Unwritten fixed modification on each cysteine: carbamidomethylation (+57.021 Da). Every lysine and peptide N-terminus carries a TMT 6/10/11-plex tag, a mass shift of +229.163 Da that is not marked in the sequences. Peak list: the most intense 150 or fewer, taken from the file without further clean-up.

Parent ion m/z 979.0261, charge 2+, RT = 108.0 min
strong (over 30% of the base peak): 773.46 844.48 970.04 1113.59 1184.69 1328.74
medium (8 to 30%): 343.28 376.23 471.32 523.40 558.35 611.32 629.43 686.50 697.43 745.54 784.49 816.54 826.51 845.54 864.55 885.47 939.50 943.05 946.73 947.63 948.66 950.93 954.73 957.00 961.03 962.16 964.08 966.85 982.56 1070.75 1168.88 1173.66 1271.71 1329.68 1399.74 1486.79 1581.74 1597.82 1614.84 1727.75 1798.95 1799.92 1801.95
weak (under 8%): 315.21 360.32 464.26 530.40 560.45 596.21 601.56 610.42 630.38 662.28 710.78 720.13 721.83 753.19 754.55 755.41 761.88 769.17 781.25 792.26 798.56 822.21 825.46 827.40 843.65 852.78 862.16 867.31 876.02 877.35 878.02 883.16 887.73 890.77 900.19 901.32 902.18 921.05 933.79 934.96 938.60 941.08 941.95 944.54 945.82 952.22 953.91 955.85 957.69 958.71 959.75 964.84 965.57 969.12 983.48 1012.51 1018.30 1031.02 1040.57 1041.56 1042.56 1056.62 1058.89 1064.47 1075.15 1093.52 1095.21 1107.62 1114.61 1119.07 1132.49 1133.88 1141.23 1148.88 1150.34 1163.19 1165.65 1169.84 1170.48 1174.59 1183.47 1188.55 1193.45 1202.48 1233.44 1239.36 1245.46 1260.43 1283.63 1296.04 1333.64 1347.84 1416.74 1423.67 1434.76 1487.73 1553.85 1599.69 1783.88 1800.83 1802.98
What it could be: {"LQSAGSAMPTSSSFK": "99%"}
Mods: only the fixed ones | Calculated monoisotopic mass: 1956.0392 Da | Precursor mass error: -0.8 ppm | Share of listed intensity explained: 49% | Cleavages seen: 14 of 14 | Source protein: Centrosomal protein of 170 kDa (CEP170, Q5SW79) | Species: Homo sapiens
Peaks accounted for: 844.48 is b7, 1328.74 is y11, 1113.59 is y8, 1184.69 is y9, 773.46 is b6, 970.04 is precursor-H2O²⁺, 1486.79 is y13, 826.51 is b7-H2O, 629.43 is b4, 784.49 is y5, 471.32 is b2, 523.40 is y2, 1399.74 is y12, 376.23 is y1, 558.35 is b3, 982.56 is y7, 686.50 is b5, 845.54 is b7 isotope, 697.43 is y4, 1614.84 is y14, 1173.66 is b10, 885.47 is y6, 1271.71 is y10, 343.28 is b1, 1581.74 is b14, 745.54 is a6, 816.54 is a7, 1597.82 is y14-NH3, 611.32 is b4-H2O, 965.57 is y7-NH3, 1553.85 is a14, 1114.61 is y8 isotope, 610.42 is y3, 983.48 is y7 isotope, 530.40 is a3, 1416.74 is b13-H2O, 315.21 is a1, 1434.76 is b13, 1487.73 is y13 isotope, 1347.84 is b12, 630.38 is b4 isotope, 1174.59 is b10 isotope

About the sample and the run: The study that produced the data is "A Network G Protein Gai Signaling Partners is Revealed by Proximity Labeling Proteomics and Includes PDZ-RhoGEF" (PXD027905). Derived from Homo sapiens. Peptides were produced with trypsin as the protease. MS2 spectra: CID, acquired on Orbitrap Fusion. Fragment m/z values are accurate only to about 0.5.